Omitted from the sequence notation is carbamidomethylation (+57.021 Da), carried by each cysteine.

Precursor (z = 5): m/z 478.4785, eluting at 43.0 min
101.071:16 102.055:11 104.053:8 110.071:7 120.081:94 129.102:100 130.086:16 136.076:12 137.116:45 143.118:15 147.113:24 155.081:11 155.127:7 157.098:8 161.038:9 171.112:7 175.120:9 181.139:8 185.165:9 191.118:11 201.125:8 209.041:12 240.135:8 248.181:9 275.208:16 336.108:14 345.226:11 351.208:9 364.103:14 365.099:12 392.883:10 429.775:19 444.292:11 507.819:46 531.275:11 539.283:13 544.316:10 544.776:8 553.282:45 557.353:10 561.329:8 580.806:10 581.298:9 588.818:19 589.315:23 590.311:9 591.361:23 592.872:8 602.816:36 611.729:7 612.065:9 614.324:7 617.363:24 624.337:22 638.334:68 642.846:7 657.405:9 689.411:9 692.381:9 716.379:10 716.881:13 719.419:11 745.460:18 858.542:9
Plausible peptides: {"FAVRDMRQTVAVGVIKNVEKK": "secure, 99%"}
Modifications: none
Calculated monoisotopic mass: 2387.3471 Da
Error: +3.8 ppm
Intensity explained: 60%
Cleavages seen: 11 of 20
Protein match: Elongation factor 1-alpha 2 (EEF1A2, Q05639)
Location: 424-444
Taxon: Homo sapiens
Residues the ladder does not order: F1-D5, M6-T9, N17-E19
Fragment annotation: 129.102 = y1-H2O+ | 120.081 = imm. F | 638.334 = b11++ | 507.819 = y9++ | 553.282 = b9++ | 602.816 = b10++ | 617.363 = y5+ | 147.113 = y1+ | 589.315 = b5+ | 429.775 = y7++ | 745.460 = y6+ | 275.208 = y2+ | 101.071 = imm. Q | 130.086 = y1-NH3+ | 143.118 = internal-AV-CO | 716.881 = b13++ iso1 | 191.118 = a2+ | 102.055 = imm. E | 557.353 = y10++ | 716.379 = b13++ | 858.542 = y7+ | 104.053 = imm. M | 201.125 = internal-TV | 592.872 = y11++ | 157.098 = internal-VG | 171.112 = internal-AV

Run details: Sample species: Homo sapiens. Conditions of this sample: strain: MCF-7; material: cell lysate; method: SILAC, Q Exactive; silac pair: MCF-7 vs MCF-7 control. Proteolysis: trypsin. Note that fragmentation was by HCD.